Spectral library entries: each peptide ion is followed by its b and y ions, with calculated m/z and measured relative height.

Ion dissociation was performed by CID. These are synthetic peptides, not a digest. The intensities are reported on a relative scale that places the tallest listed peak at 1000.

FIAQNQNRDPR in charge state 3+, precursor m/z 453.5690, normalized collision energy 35
(175.119,18) y1+
(194.103,1) y3++
(261.160,111) b2+
(272.154,657) y4++
(272.172,657) y2+
(329.175,2) y5++
(332.197,14) b3+
(387.199,2) y3+
(393.204,2) y6++
(460.255,5) b4+
(486.754,4) b8++
(514.255,38) y8++
(549.774,1000) y9++
(574.298,4) b5+
(592.794,2) b10++
(606.316,43) y10++
(657.343,1) y5+
(702.357,2) b6+
(816.400,1) b7+

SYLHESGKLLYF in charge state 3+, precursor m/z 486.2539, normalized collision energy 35
(166.086,203) y1+
(251.103,121) b2+
(251.126,121) b4++
(329.150,128) y2+
(342.210,3) y5++
(359.164,17) b6++
(364.187,9) b3+
(387.674,15) b7++
(414.237,25) y7++
(442.234,24) y3+
(478.758,17) y8++
(501.246,18) b4+
(508.264,10) b9++
(547.287,36) y9++
(555.318,12) y4+
(564.806,92) b10++
(603.830,1000) y10++
(630.288,18) b5+
(646.338,939) b11++
(683.413,1) y5+
(685.361,32) y11++
(717.320,10) b6+
(740.434,5) y6+
(774.342,8) b7+
(827.466,8) y7+
(956.509,6) y8+
(1093.568,1) y9+
(1128.605,1) b10+

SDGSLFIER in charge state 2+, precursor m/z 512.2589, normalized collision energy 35
(175.119,100) y1+
(203.066,167) b2+
(260.088,41) b3+
(304.162,220) y2+
(339.203,10) y5++
(347.120,88) b4+
(382.719,3) y6++
(411.229,48) y7++
(417.246,369) y3+
(460.204,283) b5+
(468.743,23) y8++
(564.314,1000) y4+
(607.272,121) b6+
(677.398,438) y5+
(720.356,98) b7+
(764.430,73) y6+
(821.452,469) y7+
(849.399,61) b8+
(936.479,9) y8+